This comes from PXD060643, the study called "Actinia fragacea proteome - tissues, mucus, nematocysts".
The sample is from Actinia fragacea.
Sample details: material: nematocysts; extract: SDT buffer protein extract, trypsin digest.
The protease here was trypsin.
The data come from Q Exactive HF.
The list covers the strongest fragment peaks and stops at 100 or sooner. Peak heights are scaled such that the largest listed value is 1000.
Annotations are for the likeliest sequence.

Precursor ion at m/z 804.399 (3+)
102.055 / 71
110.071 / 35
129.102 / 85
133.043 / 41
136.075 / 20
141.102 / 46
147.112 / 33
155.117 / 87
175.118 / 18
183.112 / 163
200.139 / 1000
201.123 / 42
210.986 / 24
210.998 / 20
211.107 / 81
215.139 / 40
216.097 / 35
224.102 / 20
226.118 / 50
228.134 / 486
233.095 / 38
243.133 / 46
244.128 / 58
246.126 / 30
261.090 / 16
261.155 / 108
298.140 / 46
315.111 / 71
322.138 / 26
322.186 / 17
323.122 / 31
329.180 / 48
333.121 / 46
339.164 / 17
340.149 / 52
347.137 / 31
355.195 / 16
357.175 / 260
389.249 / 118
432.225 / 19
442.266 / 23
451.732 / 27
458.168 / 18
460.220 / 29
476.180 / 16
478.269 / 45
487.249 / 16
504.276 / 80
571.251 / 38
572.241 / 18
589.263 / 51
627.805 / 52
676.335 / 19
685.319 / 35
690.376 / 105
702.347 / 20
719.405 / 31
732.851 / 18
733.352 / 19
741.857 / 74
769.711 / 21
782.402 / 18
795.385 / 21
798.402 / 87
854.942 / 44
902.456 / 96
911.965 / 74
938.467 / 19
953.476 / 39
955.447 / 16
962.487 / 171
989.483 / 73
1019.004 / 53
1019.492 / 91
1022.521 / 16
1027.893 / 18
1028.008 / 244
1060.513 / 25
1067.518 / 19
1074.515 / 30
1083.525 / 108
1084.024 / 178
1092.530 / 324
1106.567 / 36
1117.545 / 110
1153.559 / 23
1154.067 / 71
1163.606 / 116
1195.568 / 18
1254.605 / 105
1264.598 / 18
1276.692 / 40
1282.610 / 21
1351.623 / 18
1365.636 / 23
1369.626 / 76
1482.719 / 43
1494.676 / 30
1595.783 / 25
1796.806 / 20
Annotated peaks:
y1: 147.112
y2: 261.155
y3: 389.249
y4: 504.276
y6: 690.376
y8: 902.456
y8^2: 451.732
y9: 989.483
y11: 1117.545
y12: 1254.605
y12^2: 627.805
y13: 1369.626
y13^2: 685.319
y14: 1482.719
y14^2: 741.857
y15: 1595.783
y15^2: 798.402
y16^2: 854.942
y17^2: 911.965
y18^2: 962.487
y19^2: 1028.008
y20^2: 1092.530
b2: 228.134
b3: 357.175
b5: 589.263
b12^2: 676.335
y1-18: 129.102
y2-17: 244.128
y4-17: 487.249
y13-18: 1351.623
y14-18^2: 732.851
y14-17^2: 733.352
y18-18^2: 953.476
y19-18^2: 1019.004
y19-17^2: 1019.492
y20-18^2: 1083.525
y20-17^2: 1084.024
b2-17: 211.107
b3-18: 339.164
b3-17: 340.149
b5-18: 571.251
b5-17: 572.241
b15-17^2: 795.385
a2: 200.139
a3: 329.180
int LE-28: 215.139
int TN: 216.097
int MT: 233.095
int LE: 243.133
int EM: 261.090
int MTN: 347.137
int TNLL: 442.266
int MTNL: 460.220
int EMTN: 476.180
imm(E): 102.055
imm(H): 110.071
Suggested sequence: NLEMTNLLLDHGASPDSVDKNK
Posterior probability: 99%
Mods: none; Explained intensity: 77%; Bonds covered: 18 of 21; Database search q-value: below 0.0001